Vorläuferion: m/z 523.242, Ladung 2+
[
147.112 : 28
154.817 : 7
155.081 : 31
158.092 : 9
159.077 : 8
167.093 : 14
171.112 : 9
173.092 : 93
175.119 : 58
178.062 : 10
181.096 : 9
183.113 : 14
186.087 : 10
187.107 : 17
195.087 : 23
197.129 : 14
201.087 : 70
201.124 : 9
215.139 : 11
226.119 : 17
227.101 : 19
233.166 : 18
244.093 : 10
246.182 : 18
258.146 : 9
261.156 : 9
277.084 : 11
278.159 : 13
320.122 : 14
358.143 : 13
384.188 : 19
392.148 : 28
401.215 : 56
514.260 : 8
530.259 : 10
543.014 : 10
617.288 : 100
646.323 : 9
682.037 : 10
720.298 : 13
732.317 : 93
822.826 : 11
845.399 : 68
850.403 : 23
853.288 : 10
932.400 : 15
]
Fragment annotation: y5 = 617.288, y6 = 732.317, a2 = 173.092, b2 = 201.087, y7 = 845.399, y1 = 175.119, y3 = 401.215, EP internal = 227.101, y3-NH3 = 384.188, y4 = 530.259, y1-NH3 = 158.092
Best match: AELDSEPER (very high, 99%)
Bonds covered: 6 of 8
Protein match: SH3 domain-binding protein 4 (SH3BP4, Q9P0V3)
Protein's organism: Homo sapiens

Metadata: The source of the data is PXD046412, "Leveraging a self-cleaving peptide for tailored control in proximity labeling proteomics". The sample comes from Homo sapiens. Recorded for this sample: material: cells; extract: streptavidin pull-down of biotinylated proteins. The peptides come from proteins digested with trypsin. Note that the instrument was Q Exactive HF. Fragment m/z values are singly charged equivalents where a charge could be assigned, and as recorded otherwise.